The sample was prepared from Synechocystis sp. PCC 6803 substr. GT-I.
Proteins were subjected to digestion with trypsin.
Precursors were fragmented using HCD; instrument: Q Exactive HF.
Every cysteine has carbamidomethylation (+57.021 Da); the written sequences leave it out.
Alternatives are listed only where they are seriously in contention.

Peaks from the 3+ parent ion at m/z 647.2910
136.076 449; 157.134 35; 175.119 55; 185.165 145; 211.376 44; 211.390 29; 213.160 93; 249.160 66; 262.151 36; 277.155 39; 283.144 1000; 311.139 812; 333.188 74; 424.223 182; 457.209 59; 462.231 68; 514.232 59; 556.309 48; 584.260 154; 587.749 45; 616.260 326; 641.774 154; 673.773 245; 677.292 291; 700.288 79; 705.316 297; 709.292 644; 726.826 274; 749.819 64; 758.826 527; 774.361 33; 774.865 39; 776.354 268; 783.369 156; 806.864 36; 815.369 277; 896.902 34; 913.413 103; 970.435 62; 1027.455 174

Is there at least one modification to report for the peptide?
Yes. What should be reported: oxidation on M8.

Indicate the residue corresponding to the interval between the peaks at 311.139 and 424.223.
Between the peaks lies a gap of 113.084, matching leucine or isoleucine (L/I), for which the residue mass is 113.084.

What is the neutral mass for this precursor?
Mass (neutral) 1938.851 Da, computed as (m/z − 1.00728) × 3.

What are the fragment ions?
136.076 imm Y; 175.119 y1; 185.165 int(IV-28); 213.160 int(IV); 249.160 int(YI-28); 262.151 y2; 277.155 int(YI); 283.144 a2; 311.139 b2; 333.188 y3; 424.223 b3; 457.209 y9^2; 462.231 y4; 514.232 y11^2; 584.260 y13-64^2; 587.749 y12^2; 616.260 y13^2; 641.774 y14-64^2; 673.773 y14^2; 677.292 y15-64^2; 700.288 y15-18^2; 705.316 y7; 709.292 y15^2; 726.826 y16-64^2; 749.819 y16-18^2; 758.826 y16^2; 776.354 y8; 783.369 y17-64^2; 815.369 y17^2; 896.902 y18^2; 913.413 b8; 970.435 b9; 1027.455 b10

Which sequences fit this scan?
FYIVADGM(+15.99)GGHAGGEEASR
Certainty: very strong

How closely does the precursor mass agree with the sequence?
The m/z should be 647.2916 in theory, so the error is -1.0 ppm.

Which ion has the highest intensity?
At m/z 283.144 the ion is a2, which denotes the first 2 residues (FY), charge 1+, minus CO.

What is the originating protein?
Sll1771 protein (sll1771, P73626), residues 38 to 56.